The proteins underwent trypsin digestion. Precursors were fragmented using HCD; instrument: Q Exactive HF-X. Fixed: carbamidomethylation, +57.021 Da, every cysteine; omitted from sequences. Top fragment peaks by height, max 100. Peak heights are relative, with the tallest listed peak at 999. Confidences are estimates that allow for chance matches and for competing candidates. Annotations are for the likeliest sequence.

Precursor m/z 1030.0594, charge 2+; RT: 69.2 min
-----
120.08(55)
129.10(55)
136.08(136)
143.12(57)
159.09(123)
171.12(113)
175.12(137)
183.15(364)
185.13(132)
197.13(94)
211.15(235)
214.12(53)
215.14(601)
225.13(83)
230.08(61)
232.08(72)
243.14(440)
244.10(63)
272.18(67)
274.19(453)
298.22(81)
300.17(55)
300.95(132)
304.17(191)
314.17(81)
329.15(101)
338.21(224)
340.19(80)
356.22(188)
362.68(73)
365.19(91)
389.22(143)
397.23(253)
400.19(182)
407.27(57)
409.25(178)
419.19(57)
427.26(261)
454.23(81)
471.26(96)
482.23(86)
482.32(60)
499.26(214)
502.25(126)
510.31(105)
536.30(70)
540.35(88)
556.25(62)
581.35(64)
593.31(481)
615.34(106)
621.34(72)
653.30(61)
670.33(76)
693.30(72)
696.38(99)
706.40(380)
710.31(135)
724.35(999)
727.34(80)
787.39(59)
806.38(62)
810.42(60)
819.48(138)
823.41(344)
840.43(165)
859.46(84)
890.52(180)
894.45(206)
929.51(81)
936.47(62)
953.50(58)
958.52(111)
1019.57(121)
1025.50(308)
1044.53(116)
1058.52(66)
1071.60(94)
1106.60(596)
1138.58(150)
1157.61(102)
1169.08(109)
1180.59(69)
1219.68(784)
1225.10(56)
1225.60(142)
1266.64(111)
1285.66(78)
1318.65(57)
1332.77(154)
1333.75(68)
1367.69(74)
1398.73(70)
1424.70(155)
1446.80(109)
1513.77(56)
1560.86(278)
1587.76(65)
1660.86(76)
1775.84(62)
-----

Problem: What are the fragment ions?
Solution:
175.12  y(1)
274.19  y(2)
389.22  y(3)
593.31  y(5)
706.40  y(6)
819.48  y(7)
890.52  y(8)
1019.57  y(9)
1106.60  y(10)
1219.68  y(11)
1332.77  y(12)
1446.80  y(13)
1560.86  y(14)
171.12  b(2)
400.19  b(4)
499.26  b(5)
727.34  b(7)
840.43  b(8)
482.23  b(5)-NH3
823.41  b(8)-NH3
143.12  a(2)
471.26  a(5)
298.22  int. AIL
314.17  int. EAI
329.15  int. VDN
427.26  int. EAIL
120.08  Imm-F

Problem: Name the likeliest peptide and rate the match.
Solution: AVDNVNNIISEAILGFDVR, 0.99